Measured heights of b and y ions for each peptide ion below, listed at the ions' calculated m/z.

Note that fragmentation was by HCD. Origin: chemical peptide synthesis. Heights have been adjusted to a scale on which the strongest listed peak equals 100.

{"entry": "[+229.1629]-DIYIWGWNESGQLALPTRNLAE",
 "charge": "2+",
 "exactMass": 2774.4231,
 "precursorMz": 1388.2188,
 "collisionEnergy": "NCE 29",
 "mz": [345.1971,458.2812,602.3256,621.3445,734.4286,800.4261,913.5101,920.5079,977.5294,984.5472,1097.6313,1163.6086,1165.6102,1222.6316,1225.6899,1277.6516,1279.1737,1282.7114,1314.6923,1369.7434,1406.6942,1493.7262,1498.7860,1612.8290,1678.8063,1791.8904,1798.9082,1855.9297,1976.0115],
 "intensity": [44.0,35.0,4.0,61.0,100.0,79.0,21.0,49.0,22.0,14.0,8.0,14.0,7.0,9.0,4.0,6.0,21.0,9.0,34.0,14.0,12.0,4.0,6.0,13.0,4.0,4.0,5.0,18.0,12.0],
 "label": ["b1","b2","y5","b3","b4","y7","y8","b5","b6","y9","y10","b7","b18++","b19++","y11","b8","b20++","y12","b21++","y13","b9","b10","y14","y15","b12","b13","y16","y17","b15"]}

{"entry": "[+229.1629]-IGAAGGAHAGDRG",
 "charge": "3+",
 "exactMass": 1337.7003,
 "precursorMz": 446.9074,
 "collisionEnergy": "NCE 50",
 "mz": [232.1404,306.6461,343.2543,347.1674,399.1861,400.2757,404.1888,471.3128,475.2259,542.3500,599.3714,612.2849,656.3929,727.4300,740.3434,797.3649],
 "intensity": [57.0,6.0,39.0,8.0,1.0,75.0,28.0,100.0,70.0,29.0,40.0,7.0,39.0,4.0,2.0,2.0],
 "label": ["y2","y6++","b1","y3","y9++","b2","y4","b3","y5","b4","b5","y6","b6","b7","y8","y9"]}

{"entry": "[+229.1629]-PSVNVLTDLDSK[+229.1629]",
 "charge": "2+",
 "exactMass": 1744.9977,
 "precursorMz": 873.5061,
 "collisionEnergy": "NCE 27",
 "mz": [376.2757,414.2550,463.3078,513.3234,578.3347,627.3663,691.4188,726.4348,806.4457,839.5188,907.4934,940.5665,1020.5775,1055.5934,1119.6459,1168.6775,1233.6888,1283.7045,1332.7572,1370.7365],
 "intensity": [10.0,9.0,100.0,19.0,7.0,11.0,33.0,17.0,7.0,13.0,11.0,5.0,13.0,21.0,4.0,3.0,8.0,25.0,2.0,2.0],
 "label": ["y1","b2","y2","b3","y3","b4","y4","b5","y5","b6","y6","b7","y7","b8","y8","b9","y9","b10","y10","b11"]}

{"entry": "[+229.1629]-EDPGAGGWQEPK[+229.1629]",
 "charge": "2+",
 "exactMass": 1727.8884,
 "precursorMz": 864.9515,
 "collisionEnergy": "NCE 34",
 "mz": [359.2128,376.2757,473.3285,474.2397,571.2925,602.3711,628.3353,699.3511,730.4297,756.3726,813.3940,916.5090,973.5305,999.4733,1030.5519,1101.5890,1127.5319,1158.6105,1255.6632,1370.6902],
 "intensity": [12.0,5.0,68.0,100.0,2.0,9.0,8.0,5.0,5.0,3.0,5.0,2.0,2.0,3.0,5.0,2.0,5.0,1.0,21.0,1.0],
 "label": ["b1","y1","y2","b2","b3","y3","y10++","b5","y4","b6","b7","y5","y6","b8","y7","y8","b9","y9","y10","y11"]}

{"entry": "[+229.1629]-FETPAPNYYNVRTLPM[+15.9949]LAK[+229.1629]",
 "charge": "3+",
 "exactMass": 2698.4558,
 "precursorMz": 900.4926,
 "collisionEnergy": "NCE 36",
 "mz": [376.2757,377.2386,402.7462,447.3128,506.2812,560.3969,607.3289,637.3968,704.3817,707.4323,775.4188,775.9500,804.4851,841.4304,857.4816,872.4716,891.9543,914.5031,917.5692,948.4963,963.0294,986.5145,998.5480,1047.0743,1070.5404,1097.5983,1149.5778,1162.1195,1312.6411,1426.6841,1525.7524],
 "intensity": [60.0,46.0,6.0,32.0,100.0,20.0,84.0,2.0,3.0,4.0,70.0,2.0,17.0,12.0,5.0,4.0,11.0,4.0,2.0,10.0,7.0,20.0,3.0,20.0,4.0,7.0,15.0,6.0,8.0,6.0,5.0],
 "label": ["y1","b1","y5++","y2","b2","y3","b3","y9++","b4","y4","b5","y11++","y5","b12++","y12++","b6","b13++","y13++","y6","b14++","y14++","b7","y15++","y16++","b16++","y17++","b8","y18++","b9","b10","b11"]}